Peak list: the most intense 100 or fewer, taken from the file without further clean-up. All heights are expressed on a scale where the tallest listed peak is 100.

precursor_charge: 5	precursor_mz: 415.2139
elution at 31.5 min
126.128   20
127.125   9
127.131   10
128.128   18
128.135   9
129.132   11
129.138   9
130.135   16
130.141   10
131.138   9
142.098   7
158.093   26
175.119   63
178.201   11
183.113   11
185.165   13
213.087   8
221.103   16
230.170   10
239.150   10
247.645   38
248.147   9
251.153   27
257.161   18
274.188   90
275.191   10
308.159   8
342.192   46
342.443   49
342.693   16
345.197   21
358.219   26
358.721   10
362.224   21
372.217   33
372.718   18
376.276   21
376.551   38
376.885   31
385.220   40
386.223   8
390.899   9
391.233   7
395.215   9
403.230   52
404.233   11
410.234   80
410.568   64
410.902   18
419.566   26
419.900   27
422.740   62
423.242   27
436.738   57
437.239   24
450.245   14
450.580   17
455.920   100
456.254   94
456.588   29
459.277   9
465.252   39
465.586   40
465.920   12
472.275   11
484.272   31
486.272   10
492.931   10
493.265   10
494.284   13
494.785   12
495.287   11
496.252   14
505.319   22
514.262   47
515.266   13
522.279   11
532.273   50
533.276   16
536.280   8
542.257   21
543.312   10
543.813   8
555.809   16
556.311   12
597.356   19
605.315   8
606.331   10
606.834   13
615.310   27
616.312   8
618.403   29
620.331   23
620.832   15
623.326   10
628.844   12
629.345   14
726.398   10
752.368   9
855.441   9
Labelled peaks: 175.12 is y1+ | 274.19 is y2+ | 403.23 is y3+ | 532.27 is y4+ | 345.20 is b1+ | 251.15 is b2++ | 372.22 is b4++ | 436.74 is b5++ | 486.27 is b6++ | 376.55 is b7+++ | 628.84 is b8++ | 419.57 is b8+++ | 465.25 is b9+++ | 514.26 is b10+++ | 158.09 is y1-NH3+ | 257.16 is y2-NH3+ | 385.22 is y3-H2O+ | 615.31 is y5-CH4SO+ | 752.37 is y6-CH4SO+ | 542.26 is y8-H2O++ | 484.27 is b2-NH3+ | 597.36 is b3-NH3+ | 726.40 is b4-NH3+ | 855.44 is b5-NH3+ | 555.81 is b7-NH3++ | 620.33 is b8-NH3++ | 522.28 is int. VREH | 230.17 is intact tag | 126.13 is tag reporter | 127.13 is tag reporter | 127.13 is tag reporter | 128.13 is tag reporter | 128.14 is tag reporter | 129.13 is tag reporter | 129.14 is tag reporter | 130.14 is tag reporter | 130.14 is tag reporter | 131.14 is tag reporter | 275.19 is y2+ isotope | 372.72 is b4++ isotope | 376.89 is b7+++ isotope | 386.22 is y3-H2O+ isotope | 404.23 is y3+ isotope | 419.90 is b8+++ isotope | 437.24 is b5++ isotope | 465.59 is b9+++ isotope | 465.92 is b9+++ 2nd isotope | 533.28 is y4+ isotope | 556.31 is b7-NH3++ isotope | 616.31 is y5-CH4SO+ isotope | 620.83 is b8-NH3++ isotope | 629.35 is b8++ isotope
Top hit: [TMT6plex]-DRLEEVREHM[Oxidation]EEVR
P(correct): 99%
Formula: C82[13C]4H143N26[15N]O30S
Monoisotopic mass: 2071.0319 Da
Mass error: +0.6 ppm
Bond coverage: 12 of 13
Protein match: Apolipoprotein E (Apoe, P08226)
Protein positions: 237-250
Protein's organism: Mus musculus
Neutral mass: 2071.033 Da

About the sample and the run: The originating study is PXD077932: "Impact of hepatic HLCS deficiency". Species sampled: Mus musculus. The protease used was trypsin. Instrument: Orbitrap Fusion Lumos, HCD.